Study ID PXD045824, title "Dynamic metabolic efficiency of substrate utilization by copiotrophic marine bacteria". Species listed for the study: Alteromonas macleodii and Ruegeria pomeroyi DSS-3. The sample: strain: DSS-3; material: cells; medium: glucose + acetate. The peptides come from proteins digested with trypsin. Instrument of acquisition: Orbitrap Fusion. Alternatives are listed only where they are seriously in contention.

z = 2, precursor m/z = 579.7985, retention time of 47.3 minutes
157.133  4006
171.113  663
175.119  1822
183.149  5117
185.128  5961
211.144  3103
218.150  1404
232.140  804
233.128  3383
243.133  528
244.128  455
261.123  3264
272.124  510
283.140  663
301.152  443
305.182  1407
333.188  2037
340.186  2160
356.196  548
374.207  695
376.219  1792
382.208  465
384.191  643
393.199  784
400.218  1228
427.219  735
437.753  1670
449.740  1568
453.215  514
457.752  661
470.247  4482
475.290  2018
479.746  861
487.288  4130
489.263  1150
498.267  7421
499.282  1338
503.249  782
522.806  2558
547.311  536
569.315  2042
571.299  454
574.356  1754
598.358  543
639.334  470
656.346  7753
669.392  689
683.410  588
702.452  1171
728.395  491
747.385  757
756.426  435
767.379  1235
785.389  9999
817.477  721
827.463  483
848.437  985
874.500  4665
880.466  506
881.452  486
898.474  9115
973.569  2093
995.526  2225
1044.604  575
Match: YPLESVHTGR, high
Mods: none
Intensity explained: 60%
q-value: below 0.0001
Observed mass: 1157.582 Da
Residues whose order the peaks leave open: none
Matched peaks:
157.133  4006 "?"
171.113  663 "?"
175.119  1822 "y1"
183.149  5117 "internal PL-CO"
185.128  5961 "?"
211.144  3103 "internal PL"
218.150  1404 "?"
232.140  804 "y2"
233.128  3383 "a2"
243.133  528 "internal LE"
244.128  455 "?"
261.123  3264 "b2"
272.124  510 "?"
283.140  663 "?"
301.152  443 "?"
305.182  1407 "?"
333.188  2037 "y3"
340.186  2160 "internal PLE"
356.196  548 "b3-H2O"
374.207  695 "b3"
376.219  1792 "?"
382.208  465 "?"
384.191  643 "y7-H2O++"
393.199  784 "y7++"
400.218  1228 "?"
427.219  735 "internal PLES"
437.753  1670 "?"
449.740  1568 "y8++"
453.215  514 "y4-NH3"
457.752  661 "?"
470.247  4482 "y4"
475.290  2018 "?"
479.746  861 "?"
487.288  4130 "?"
489.263  1150 "y9-H2O++"
498.267  7421 "y9++"
499.282  1338 "?"
503.249  782 "b4"
522.806  2558 "?"
547.311  536 "?"
569.315  2042 "y5"
571.299  454 "?"
574.356  1754 "?"
598.358  543 "?"
639.334  470 "?"
656.346  7753 "y6"
669.392  689 "?"
683.410  588 "?"
702.452  1171 "?"
728.395  491 "?"
747.385  757 "?"
756.426  435 "?"
767.379  1235 "y7-H2O"
785.389  9999 "y7"
817.477  721 "?"
827.463  483 "?"
848.437  985 "?"
874.500  4665 "?"
880.466  506 "y8-H2O"
881.452  486 "y8-NH3"
898.474  9115 "y8"
973.569  2093 "?"
995.526  2225 "y9"
1044.604  575 "?"
Probably co-isolated: LAVGDKVVASAK, charge 2, m/z 579.35; its peaks: 185.13 b2, 218.15 y2, 305.18 y3, 376.22 y4, 475.29 y5, 574.36 y6, 683.41 b7, 702.45 y7, 817.48 y8, 874.50 y9, 973.57 y10, 1044.60 y11